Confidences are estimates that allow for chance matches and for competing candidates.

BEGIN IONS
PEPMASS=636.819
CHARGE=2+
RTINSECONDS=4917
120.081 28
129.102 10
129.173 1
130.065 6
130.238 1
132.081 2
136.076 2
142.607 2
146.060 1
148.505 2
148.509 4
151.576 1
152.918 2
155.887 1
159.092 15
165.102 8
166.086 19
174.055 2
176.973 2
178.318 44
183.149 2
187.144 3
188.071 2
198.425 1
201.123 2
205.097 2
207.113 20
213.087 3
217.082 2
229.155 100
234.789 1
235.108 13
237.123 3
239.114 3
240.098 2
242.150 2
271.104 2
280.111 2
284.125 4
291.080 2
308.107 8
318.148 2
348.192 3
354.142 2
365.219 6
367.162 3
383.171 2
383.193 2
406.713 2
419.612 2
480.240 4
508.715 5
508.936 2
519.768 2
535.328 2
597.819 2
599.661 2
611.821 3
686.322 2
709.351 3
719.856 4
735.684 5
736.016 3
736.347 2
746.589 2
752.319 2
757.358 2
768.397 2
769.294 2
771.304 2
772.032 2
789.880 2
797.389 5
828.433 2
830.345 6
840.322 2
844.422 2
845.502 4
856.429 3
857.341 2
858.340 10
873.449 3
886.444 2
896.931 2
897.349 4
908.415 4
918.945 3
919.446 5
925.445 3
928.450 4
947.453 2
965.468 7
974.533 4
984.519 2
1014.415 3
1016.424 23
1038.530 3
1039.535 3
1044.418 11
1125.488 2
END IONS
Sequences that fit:
1. SFLQDM(ox)GLKAF 0.99
Calculated mass: 1271.6220 Da
Explained intensity: 23%
Bonds covered: 7 of 10
Source protein: Alpha-2-macroglobulin (A2M, Q7SIH1)
Observed mass: 1271.623 Da
Peak assignments: 120.081 is imm F, 166.086 is y1, 207.113 is a2, 235.108 is b2, 237.123 is y2, 318.148 is int(M(ox)GL), 348.192 is b3, 365.219 is y3, 519.768 is y9 2+, 535.328 is y5, 797.389 is y7, 844.422 is b8-CH4SO, 908.415 is b8, 925.445 is y8, 974.533 is y9-CH4SO, 1038.530 is y9, 1039.535 is y9 isotope

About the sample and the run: Sample origin: Homo sapiens. Sample conditions: method: Orbitrap Fusion Lumos, chymotrypsin digest, EThcD. Cleaved with chymotrypsin. Fragmentation type: HCD.